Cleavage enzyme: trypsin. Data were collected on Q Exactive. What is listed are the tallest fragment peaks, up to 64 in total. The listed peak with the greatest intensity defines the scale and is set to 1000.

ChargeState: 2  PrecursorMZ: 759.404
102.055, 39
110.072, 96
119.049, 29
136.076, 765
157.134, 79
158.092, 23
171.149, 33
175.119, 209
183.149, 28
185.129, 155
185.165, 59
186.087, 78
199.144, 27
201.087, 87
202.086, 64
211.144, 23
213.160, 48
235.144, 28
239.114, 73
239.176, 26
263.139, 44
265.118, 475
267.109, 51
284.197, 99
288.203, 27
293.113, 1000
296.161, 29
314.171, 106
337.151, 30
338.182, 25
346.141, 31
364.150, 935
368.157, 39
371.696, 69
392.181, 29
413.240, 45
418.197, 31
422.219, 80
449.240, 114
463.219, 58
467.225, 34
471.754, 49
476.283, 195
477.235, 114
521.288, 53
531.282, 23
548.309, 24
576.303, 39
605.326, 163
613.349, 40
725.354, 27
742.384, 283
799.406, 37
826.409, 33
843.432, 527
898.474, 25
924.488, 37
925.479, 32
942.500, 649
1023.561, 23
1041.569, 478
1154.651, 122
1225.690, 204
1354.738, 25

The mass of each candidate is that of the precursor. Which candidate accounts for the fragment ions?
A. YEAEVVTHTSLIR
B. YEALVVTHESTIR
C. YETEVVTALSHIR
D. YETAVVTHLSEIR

The answer is B.

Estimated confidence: almost certain, 99%
Fragment ions:
- 293.113: b2
- 364.150: b3
- 136.076: imm Y
- 942.500: y8
- 843.432: y7
- 1041.569: y9
- 265.118: a2
- 742.384: y6
- 175.119: y1
- 1225.690: y11
- 476.283: y4
- 605.326: y5
- 185.129: int(AL)
- 1154.651: y10
- 477.235: b4
- 449.240: a4
- 314.171: int(EAL)
- 284.197: int(ALV)
- 110.072: imm H
- 201.087: int(EA)
- 422.219: y7^2
- 157.134: int(AL-CO)
- 239.114: int(TH)
- 371.696: y6^2
- 185.165: int(LV-CO)
- 521.288: y9^2
- 267.109: int(HE)
- 471.754: y8^2
- 213.160: int(LV)
- 413.240: int(EALV)
- 613.349: y11^2
- 576.303: b5
- 102.055: imm E
- 368.157: int(THE)
- 924.488: y8-H2O
- 467.225: int(VTHE)
- 171.149: int(VV-CO)
- 826.409: y7-NH3
- 925.479: y8-NH3
- 346.141: b3-H2O
- 296.161: int(EAL-H2O)
- 725.354: y6-NH3
- 288.203: y2
- 199.144: int(VV)
- 1354.738: y12
- 338.182: int(VTH)
- 548.309: a5
- 1023.561: y9-H2O
- 158.092: y1-NH3